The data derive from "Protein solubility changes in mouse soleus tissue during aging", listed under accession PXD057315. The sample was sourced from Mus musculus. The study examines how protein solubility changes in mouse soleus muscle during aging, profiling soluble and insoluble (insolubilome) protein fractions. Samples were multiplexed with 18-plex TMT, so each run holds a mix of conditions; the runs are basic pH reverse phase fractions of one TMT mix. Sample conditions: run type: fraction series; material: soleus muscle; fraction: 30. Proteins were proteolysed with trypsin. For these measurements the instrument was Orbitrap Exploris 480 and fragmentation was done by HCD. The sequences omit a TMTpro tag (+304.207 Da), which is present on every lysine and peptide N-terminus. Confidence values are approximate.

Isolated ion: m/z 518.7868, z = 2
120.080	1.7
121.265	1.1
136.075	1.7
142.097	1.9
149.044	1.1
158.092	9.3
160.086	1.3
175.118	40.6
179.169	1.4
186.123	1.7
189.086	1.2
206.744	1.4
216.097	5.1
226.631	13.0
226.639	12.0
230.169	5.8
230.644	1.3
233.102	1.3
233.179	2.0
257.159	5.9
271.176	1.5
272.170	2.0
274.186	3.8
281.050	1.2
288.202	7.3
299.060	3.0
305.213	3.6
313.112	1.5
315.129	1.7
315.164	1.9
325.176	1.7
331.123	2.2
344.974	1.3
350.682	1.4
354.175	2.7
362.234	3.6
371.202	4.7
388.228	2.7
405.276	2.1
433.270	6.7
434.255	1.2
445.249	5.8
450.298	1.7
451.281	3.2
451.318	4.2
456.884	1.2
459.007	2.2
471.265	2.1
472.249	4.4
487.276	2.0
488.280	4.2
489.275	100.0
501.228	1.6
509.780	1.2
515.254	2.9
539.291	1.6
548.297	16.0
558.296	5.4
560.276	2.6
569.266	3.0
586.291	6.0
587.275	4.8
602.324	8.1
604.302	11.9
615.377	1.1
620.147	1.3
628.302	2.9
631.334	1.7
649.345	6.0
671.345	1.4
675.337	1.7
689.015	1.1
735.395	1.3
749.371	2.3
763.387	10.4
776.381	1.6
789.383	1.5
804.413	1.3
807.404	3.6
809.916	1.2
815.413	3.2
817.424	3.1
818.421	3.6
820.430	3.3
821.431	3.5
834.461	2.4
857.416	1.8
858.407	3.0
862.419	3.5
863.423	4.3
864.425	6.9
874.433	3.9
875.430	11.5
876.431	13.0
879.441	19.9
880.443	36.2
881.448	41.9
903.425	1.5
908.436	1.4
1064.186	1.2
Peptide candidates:
1. GADTNVR - confident, 99%
Chemical formula: C36[13C]7H74N12[15N]2O15
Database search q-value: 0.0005
Source protein: Ankyrin repeat domain-containing protein 2 (Ankrd2, Q9WV06)
Position in protein: 206-212
Neutral mass: 1035.559 Da
Ion assignments:
| m/z | ion |
|---|---|
| 158.092 | y1-NH3 |
| 175.118 | y1 |
| 216.097 | internal TN |
| 257.159 | y2-NH3 |
| 274.186 | y2 |
| 305.213 | cleaved tag |
| 313.112 | internal DTN-H2O |
| 315.164 | internal TNV |
| 331.123 | internal DTN |
| 362.234 | b1 |
| 371.202 | y3-NH3 |
| 388.228 | y3 |
| 405.276 | a2 |
| 433.270 | b2 |
| 471.265 | y4-H2O |
| 472.249 | y4-NH3 |
| 489.275 | y4 |
| 509.780 | prec-H2O++ |
| 548.297 | b3 |
| 586.291 | y5-H2O |
| 587.275 | y5-NH3 |
| 604.302 | y5 |
| 631.334 | b4-H2O |
| 649.345 | b4 |
| 675.337 | y6 |
| 735.395 | a5 |
| 763.387 | b5 |